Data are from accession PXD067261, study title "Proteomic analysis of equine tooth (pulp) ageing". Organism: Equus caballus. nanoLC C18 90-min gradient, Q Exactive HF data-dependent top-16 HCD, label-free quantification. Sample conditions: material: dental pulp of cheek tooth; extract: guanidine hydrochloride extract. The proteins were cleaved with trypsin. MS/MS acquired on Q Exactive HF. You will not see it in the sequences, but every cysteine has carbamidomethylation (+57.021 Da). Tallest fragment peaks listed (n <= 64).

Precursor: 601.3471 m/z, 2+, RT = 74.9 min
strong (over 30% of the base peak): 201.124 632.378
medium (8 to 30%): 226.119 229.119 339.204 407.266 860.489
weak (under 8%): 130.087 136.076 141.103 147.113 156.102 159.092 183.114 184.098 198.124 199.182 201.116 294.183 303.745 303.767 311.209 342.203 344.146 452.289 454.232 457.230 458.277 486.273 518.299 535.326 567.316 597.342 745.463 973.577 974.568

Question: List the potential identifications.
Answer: DIIDIPQLFK (confident, 99%)

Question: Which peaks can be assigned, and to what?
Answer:
  147.11 y1
  294.18 y2
  407.27 y3
  535.33 y4
  632.38 y5
  745.46 y6
  860.49 y7
  973.58 y8
  229.12 b2
  342.20 b3
  457.23 b4
  130.09 y1-NH3
  518.30 y4-NH3
  201.12 a2
  198.12 internal-PQ-CO
  226.12 internal-PQ
  339.20 internal-IPQ
  452.29 internal-IPQL
  454.23 internal-DIPQ
  486.27 internal-PQLF